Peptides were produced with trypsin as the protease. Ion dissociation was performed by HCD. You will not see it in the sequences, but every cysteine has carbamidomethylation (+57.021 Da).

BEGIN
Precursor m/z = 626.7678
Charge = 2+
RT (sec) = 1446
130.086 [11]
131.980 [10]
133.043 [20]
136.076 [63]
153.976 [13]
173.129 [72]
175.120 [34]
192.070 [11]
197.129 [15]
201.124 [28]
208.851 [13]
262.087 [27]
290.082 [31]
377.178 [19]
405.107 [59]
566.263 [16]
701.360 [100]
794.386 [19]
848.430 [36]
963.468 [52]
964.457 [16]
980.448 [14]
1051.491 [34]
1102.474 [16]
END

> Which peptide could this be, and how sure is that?
CEDFPNISDR
Confidence: 99%

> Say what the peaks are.
701.36	y6
173.13	IS-CO internal
405.11	b3
848.43	y7
175.12	y1
290.08	b2
201.12	IS internal
262.09	a2
133.04	a1
377.18	y3

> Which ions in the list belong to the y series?
y1, y3, y6 and y7.

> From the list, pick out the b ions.
b2 and b3.

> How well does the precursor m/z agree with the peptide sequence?
Calc. m/z 626.7668, error +1.6 ppm.